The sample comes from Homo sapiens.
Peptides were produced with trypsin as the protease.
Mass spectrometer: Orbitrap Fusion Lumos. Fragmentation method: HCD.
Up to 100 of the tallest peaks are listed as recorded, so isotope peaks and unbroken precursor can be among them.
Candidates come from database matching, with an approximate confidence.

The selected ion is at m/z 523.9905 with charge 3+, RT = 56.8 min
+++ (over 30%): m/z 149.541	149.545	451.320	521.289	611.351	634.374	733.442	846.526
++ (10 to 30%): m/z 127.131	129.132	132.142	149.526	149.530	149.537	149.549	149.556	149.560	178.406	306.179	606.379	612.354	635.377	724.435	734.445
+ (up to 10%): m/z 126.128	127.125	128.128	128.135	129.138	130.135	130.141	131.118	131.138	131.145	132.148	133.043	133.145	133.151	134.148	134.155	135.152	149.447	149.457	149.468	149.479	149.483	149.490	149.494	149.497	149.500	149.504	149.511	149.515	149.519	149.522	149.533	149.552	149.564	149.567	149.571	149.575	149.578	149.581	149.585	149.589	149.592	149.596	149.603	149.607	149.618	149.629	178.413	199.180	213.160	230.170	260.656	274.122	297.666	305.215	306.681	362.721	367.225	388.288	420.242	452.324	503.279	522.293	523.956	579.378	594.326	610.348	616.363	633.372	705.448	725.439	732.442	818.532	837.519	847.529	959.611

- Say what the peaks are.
  126.128 reporter ion, 127.125 reporter ion, 127.131 reporter ion, 128.128 reporter ion, 128.135 reporter ion, 129.132 reporter ion, 129.138 reporter ion, 130.135 reporter ion, 130.141 reporter ion, 131.138 reporter ion, 131.145 reporter ion, 132.142 reporter ion, 132.148 reporter ion, 133.043 Imm-C(cam), 133.145 reporter ion, 133.151 reporter ion, 134.148 reporter ion, 134.155 reporter ion, 135.152 reporter ion, 213.160 internal IV, 274.122 internal LC(cam), 297.666 y2-NH3++, 305.215 intact tag, 306.179 y2++, 306.681 y2++ 13C, 362.721 y3++, 420.242 b1+, 451.320 y1+, 452.324 y1+ 13C, 503.279 b2-H2O+, 521.289 b2+, 522.293 b2+ 13C, 594.326 y2-NH3+, 606.379 a3+, 611.351 y2+, 612.354 y2+ 13C, 616.363 b3-H2O+, 634.374 b3+, 635.377 b3+ 13C, 705.448 a4+, 724.435 y3+, 725.439 y3+ 13C, 733.442 b4+, 734.445 b4+ 13C, 818.532 a5+, 837.519 y4+, 846.526 b5+, 847.529 b5+ 13C, 959.611 b6+

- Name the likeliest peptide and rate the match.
  (tmtpro)-DTIVLLC(cam)K(tmtpro)
Confidence in the match: confident, 99%

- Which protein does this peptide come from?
  Programmed cell death 6-interacting protein (PDCD6IP, Q8WUM4), residues 518 to 525.

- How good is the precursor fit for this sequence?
  The error is +2.5 ppm, given a calculated m/z of 523.9892.

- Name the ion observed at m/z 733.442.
  m/z 733.442 is assigned as b4+, that is, the first 4 residues (DTIV), charge 1+.